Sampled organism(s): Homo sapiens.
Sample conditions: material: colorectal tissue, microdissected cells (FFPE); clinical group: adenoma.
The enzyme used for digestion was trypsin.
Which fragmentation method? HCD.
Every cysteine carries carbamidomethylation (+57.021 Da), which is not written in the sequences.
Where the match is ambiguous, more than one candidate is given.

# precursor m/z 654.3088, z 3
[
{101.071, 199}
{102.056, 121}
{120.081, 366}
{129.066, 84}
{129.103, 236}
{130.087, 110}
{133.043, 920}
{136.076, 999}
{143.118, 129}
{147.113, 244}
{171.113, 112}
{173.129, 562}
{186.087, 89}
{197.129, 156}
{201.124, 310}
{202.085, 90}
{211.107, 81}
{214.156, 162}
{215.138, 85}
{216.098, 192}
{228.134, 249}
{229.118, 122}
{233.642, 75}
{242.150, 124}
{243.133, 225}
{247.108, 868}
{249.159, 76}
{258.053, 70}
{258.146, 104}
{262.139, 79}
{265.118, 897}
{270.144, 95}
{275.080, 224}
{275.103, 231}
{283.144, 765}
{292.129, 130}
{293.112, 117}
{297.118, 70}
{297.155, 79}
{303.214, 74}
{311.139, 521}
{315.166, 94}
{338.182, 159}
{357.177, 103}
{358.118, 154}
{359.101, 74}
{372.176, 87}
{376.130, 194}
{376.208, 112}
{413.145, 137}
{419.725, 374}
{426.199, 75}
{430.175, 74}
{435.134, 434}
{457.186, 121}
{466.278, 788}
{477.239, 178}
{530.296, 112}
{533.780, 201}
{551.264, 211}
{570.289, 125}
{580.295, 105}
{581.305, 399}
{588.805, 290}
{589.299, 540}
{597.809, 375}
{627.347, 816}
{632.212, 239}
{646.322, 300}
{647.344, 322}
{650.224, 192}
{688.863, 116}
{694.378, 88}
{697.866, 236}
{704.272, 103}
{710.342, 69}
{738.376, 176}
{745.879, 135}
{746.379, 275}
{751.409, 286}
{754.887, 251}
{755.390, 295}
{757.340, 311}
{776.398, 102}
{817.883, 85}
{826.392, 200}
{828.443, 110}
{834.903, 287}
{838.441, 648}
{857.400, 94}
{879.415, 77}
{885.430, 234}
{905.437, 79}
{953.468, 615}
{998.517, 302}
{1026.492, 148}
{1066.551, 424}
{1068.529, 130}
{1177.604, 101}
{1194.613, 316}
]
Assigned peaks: 101.071 = Q immonium | 102.056 = a_1 | 129.103 = y_1-H2O | 130.087 = y_1-NH3 | 133.043 = C(cam) immonium | 136.076 = Y immonium | 143.118 = internal-GI-CO | 147.113 = y_1 | 171.113 = internal-GI | 173.129 = internal-TV-CO | 201.124 = internal-TV | 214.156 = internal-QL-CO | 216.098 = internal-NT | 228.134 = internal-VQ | 229.118 = internal-LD | 233.642 = y_3++ | 242.150 = internal-QL | 258.146 = internal-SGI | 265.118 = a_2 | 275.080 = internal-CN | 275.103 = b_2-H2O | 293.112 = b_2 | 297.155 = internal-NTV-H2O | 303.214 = y_2 | 315.166 = internal-NTV | 357.177 = internal-QLD | 358.118 = internal-CNT-H2O | 376.130 = internal-CNT | 376.208 = y_6++ | 419.725 = y_7++ | 435.134 = b_3-H2O | 466.278 = y_3 | 477.239 = y_8++ | 533.780 = y_9++ | 581.305 = y_4 | 588.805 = y_10-H2O++ | 589.299 = y_10-NH3++ | 597.809 = y_10++ | 647.344 = y_11++ | 650.224 = b_5-H2O | 688.863 = y_12-H2O++ | 697.866 = y_12++ | 745.879 = y_13-H2O++ | 746.379 = y_13-NH3++ | 751.409 = y_6 | 754.887 = y_13++ | 755.390 = y_13++ M+1 | 826.392 = y_14-NH3++ | 834.903 = y_14++ | 838.441 = y_7 | 953.468 = y_8 | 1066.551 = y_9 | 1194.613 = y_10
Proposed peptide: EYCNTVQLDSGIDYRK
ID confidence: 99%
Modifications: only the fixed ones
Formula: C83H129N23O30S
Calculated mass: 1959.8996 Da
Mass error: +2.5 ppm
Intensity explained: 64%
From protein: AFG1-like ATPase (AFG1L, Q8WV93)
Taxon: Homo sapiens
Likely also present: FYLEEPPGTQK/2 at m/z 654.83, with 311.139 = b_2 | 530.296 = y_5 | 627.347 = y_6 | 885.430 = y_8 | 998.517 = y_9